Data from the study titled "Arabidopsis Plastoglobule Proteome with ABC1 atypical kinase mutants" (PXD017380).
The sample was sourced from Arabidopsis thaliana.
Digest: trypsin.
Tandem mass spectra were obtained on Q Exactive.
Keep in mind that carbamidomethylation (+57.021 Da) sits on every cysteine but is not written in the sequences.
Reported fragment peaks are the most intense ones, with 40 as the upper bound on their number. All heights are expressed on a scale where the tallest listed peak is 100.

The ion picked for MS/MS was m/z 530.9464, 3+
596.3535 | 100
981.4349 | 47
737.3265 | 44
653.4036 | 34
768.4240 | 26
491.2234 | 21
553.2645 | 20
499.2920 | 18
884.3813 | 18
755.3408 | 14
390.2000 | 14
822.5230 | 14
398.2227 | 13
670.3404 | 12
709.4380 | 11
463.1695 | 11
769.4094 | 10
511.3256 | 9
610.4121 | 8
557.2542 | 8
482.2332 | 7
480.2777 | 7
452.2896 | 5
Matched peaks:
390.2000: y4
553.2645: y5
755.3408: y6
884.3813: y7
981.4349: y8
491.2234: y8^2
511.3256: b5
737.3265: y6-H2O
ID: IGIINVPEW[+15.9949]YDAGK
Confidence: 0.40
Close rivals: nothing close
Measured neutral mass: 1589.817 Da